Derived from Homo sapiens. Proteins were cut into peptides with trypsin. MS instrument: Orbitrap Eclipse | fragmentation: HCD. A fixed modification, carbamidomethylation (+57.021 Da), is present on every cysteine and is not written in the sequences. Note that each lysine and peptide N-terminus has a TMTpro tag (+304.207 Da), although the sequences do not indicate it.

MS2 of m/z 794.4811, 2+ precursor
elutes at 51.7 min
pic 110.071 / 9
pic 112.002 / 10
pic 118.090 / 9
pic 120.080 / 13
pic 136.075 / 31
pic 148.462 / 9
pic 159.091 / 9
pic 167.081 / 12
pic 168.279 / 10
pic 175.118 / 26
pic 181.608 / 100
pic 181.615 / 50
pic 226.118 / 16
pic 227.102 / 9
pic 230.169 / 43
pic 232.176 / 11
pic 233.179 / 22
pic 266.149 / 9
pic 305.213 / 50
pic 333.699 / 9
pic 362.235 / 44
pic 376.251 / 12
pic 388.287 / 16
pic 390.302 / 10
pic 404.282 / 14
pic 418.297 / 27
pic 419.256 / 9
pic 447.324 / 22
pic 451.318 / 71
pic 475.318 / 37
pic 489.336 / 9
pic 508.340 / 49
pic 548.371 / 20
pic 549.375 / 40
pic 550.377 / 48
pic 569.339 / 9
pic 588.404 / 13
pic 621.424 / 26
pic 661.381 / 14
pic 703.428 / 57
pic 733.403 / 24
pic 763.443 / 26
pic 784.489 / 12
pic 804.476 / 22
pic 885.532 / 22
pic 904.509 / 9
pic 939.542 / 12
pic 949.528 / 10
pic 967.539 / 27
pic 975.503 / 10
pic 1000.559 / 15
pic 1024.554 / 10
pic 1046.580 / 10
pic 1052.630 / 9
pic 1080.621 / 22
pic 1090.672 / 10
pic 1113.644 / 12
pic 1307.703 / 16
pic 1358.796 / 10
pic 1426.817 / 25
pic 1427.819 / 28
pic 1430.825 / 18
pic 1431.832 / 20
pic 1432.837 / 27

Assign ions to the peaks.
451.318: y1+; 508.340: y2+; 621.424: y3+; 784.489: y4+; 885.532: y5+; 1000.559: y6+; 1113.644: y7+; 362.235: b1+; 475.318: b2+; 588.404: b3+; 703.428: b4+; 804.476: b5+; 967.539: b6+; 1080.621: b7+; 949.528: b6-H2O+; 447.324: a2+; 939.542: a6+; 1052.630: a7+; 136.075: immonium Y; 305.213: tag ion

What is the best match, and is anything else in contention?
GILDTYLGK
Conf.: firm, 99%